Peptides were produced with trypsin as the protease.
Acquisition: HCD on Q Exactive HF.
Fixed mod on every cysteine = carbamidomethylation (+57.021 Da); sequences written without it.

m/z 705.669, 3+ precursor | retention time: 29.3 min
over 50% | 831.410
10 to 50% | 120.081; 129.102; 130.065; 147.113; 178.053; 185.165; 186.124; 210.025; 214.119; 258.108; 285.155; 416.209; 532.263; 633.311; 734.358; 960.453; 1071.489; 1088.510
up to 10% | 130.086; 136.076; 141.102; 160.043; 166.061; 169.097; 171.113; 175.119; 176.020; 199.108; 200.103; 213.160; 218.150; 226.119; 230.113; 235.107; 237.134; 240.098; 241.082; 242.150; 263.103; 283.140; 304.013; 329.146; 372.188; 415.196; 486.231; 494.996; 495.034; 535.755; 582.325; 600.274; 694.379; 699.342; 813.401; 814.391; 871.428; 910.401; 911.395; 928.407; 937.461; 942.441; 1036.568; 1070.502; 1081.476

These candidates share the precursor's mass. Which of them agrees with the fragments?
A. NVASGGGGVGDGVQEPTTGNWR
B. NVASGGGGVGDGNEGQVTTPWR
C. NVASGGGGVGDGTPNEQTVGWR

A, sequence NVASGGGGVGDGVQEPTTGNWR. A count of matched b and y ions gives 15 for A, 8 for B and 8 for C.

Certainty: confident
Annotated peaks:
171.113 → internal VA
175.119 → y1
186.124 → a2
199.108 → internal PT
214.119 → b2
230.113 → internal QE-CO
240.098 → internal QE-H2O
258.108 → internal QE
285.155 → b3
329.146 → internal GVGD
372.188 → b4
416.209 → y7²⁺
486.231 → b6
532.263 → y4
535.755 → y9-H2O²⁺
600.274 → b8
633.311 → y5
699.342 → b9
734.358 → y6
813.401 → y7-H2O
814.391 → y7-NH3
831.410 → y7
910.401 → b12-H2O
928.407 → b12
942.441 → y8-H2O
960.453 → y8
1070.502 → y9-H2O
1071.489 → y9-NH3
1088.510 → y9